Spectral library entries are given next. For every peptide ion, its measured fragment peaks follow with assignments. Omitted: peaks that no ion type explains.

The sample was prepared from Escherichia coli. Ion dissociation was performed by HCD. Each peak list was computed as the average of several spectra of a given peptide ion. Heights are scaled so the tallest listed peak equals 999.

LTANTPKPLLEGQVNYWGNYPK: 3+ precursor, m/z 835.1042
    (183.151,89) (internal PL-CO)
    (187.146,276) (a2)
    (197.130,275) (b2-H2O)
    (211.146,111) (internal PL)
    (214.120,95) (internal VN)
    (215.141,339) (b2)
    (216.100,109) (internal NT)
    (243.136,89) (internal LE)
    (244.167,585) (y2)
    (250.120,132) (internal NY-CO)
    (261.126,85) (internal YP)
    (268.168,183) (b3-H2O)
    (278.116,73) (internal NY)
    (297.122,106) (internal EGQ-H2O)
    (315.133,98) (internal EGQ)
    (388.185,72) (internal TANT)
    (400.222,100) (b4)
    (407.233,173) (y3)
    (428.217,187) (internal LEGQ)
    (483.260,123) (b5-H2O)
    (501.271,159) (b5)
    (549.380,159) (internal PKPLL)
    (578.298,487) (y5)
    (618.361,101) (b12 2+)
    (673.380,106) (b13-H2O 2+)
    (678.422,168) (internal PKPLLE)
    (682.384,111) (b13 2+)
    (764.379,646) (y6)
    (927.443,401) (y7)
    (936.554,165) (b9)
    (1024.463,132) (y8-NH3)
    (1041.486,999) (y8)
    (1049.639,197) (b10)
    (1140.557,432) (y9)
    (1235.706,138) (b12)
    (1325.641,190) (y11)
    (1363.762,177) (b13)
Conf.: 0.99

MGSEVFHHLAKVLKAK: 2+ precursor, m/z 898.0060
    (129.102,999) (y1-H2O)
    (130.086,112) (y1-NH3)
    (147.113,190) (y1)
    (201.122,65) (y2-NH3)
    (218.150,273) (y2)
    (242.186,143) (internal LK)
    (328.235,86) (y3-H2O)
    (346.245,348) (y3)
    (373.171,74) (internal GSEV)
    (387.132,70) (b4-H2O)
    (405.144,176) (b4)
    (459.328,273) (y4)
    (476.212,90) (a5)
    (486.202,66) (b5-H2O)
    (504.211,122) (b5)
    (558.396,156) (y5)
    (572.869,125) (y10 2+)
    (619.311,190) (b11 2+)
    (646.406,151) (y11 2+)
    (659.841,205) (b12-H2O 2+)
    (668.845,316) (b12 2+)
    (669.337,154) (b12 2+ M+1)
    (686.499,98) (y6)
    (695.937,145) (y12 2+)
    (716.389,90) (b13-H2O 2+)
    (725.388,464) (b13 2+)
    (757.532,182) (y7)
    (760.342,190) (a7)
    (788.338,333) (b7)
    (789.442,402) (b14 2+)
    (803.974,115) (y14 2+)
    (815.947,375) (b15-H2O 2+)
    (824.953,759) (b15 2+)
    (832.483,75) (y15 2+)
    (870.616,218) (y8)
    (889.005,367) (precursor-H2O 2+)
    (925.398,276) (b8)
    (1007.674,448) (y9)
    (1038.481,274) (b9)
    (1109.516,245) (b10)
    (1144.732,283) (y10)
    (1237.616,207) (b11)
    (1291.809,238) (y11)
    (1292.794,79) (y11 M+1)
    (1318.671,320) (b12-H2O)
    (1336.679,101) (b12)
    (1449.765,322) (b13)
Conf.: 0.99